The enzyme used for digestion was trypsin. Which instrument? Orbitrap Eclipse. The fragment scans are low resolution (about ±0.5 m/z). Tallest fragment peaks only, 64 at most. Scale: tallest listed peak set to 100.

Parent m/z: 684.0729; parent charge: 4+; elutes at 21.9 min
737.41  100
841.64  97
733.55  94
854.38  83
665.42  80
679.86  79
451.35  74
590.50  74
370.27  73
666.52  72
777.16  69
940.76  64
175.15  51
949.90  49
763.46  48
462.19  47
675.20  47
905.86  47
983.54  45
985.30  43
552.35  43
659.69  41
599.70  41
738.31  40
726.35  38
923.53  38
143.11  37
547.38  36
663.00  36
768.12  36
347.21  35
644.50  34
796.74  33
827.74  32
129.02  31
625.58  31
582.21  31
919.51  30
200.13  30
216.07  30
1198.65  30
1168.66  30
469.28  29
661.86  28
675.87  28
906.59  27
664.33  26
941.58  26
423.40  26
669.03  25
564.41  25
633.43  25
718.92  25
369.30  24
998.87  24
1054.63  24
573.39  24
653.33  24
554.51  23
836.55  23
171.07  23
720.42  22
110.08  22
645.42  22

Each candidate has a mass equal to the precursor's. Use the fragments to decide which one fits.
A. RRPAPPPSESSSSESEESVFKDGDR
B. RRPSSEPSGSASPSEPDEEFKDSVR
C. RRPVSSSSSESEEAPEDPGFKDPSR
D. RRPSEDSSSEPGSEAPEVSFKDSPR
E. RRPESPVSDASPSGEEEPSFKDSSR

Candidate A, RRPAPPPSESSSSESEESVFKDGDR.

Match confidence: very strong, 99%
Peak identities: y1 175.15, y3 347.21, y6^2 369.30, y4 462.19, y5 590.50, b12^2 625.58, b18^3 633.43, b13^2 669.03, precursor-H2O^4 679.86, y6-NH3 720.42, b14^2 733.55, y6 737.41, y6 M+1 738.31, b15^2 777.16, b22^3 796.74, y7 836.55, b16^2 841.64, b17^2 905.86, y8 923.53, b18^2 949.90, b19^2 998.87